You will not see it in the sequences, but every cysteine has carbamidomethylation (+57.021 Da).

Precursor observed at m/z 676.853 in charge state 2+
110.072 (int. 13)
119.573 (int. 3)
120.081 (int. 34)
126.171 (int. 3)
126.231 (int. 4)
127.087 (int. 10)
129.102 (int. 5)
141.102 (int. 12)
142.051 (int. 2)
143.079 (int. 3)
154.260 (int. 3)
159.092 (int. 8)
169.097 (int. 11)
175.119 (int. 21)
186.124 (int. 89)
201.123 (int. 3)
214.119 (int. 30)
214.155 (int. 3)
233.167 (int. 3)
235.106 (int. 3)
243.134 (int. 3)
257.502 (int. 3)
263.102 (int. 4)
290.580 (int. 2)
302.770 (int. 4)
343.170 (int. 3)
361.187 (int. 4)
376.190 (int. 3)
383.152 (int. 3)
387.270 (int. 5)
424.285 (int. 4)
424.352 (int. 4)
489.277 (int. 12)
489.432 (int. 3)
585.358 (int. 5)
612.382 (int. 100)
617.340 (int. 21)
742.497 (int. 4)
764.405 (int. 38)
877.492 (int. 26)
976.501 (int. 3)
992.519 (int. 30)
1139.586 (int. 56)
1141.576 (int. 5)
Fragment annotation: {"imm F": 120.08, "y1": 175.12, "a2": 186.12, "b2": 214.12, "int. FD-CO": 235.11, "int. FD": 263.10, "b3": 361.19, "int. FDL": 376.19, "y4": 489.28, "y5": 617.34, "y6": 764.41, "y7": 877.49, "y8": 992.52, "y9": 1139.59}
Interpretation: NVFDLFQTNVR
Reliability: 0.99
PTMs: none
Theoretical neutral mass: 1351.6884 Da
Share of listed intensity explained: 61%
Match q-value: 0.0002
Source protein: NAD(P)H oxidoreductase RTN4IP1, mitochondrial (Rtn4ip1, Q8IPZ3)
Residues: 331-341
Residues whose order the peaks leave open: N1-V2, T8-V10

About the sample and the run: Organism of origin: Drosophila melanogaster. Conditions of this sample: material: flight muscle. The proteins underwent trypsin digestion. Acquired on Q Exactive HF with HCD.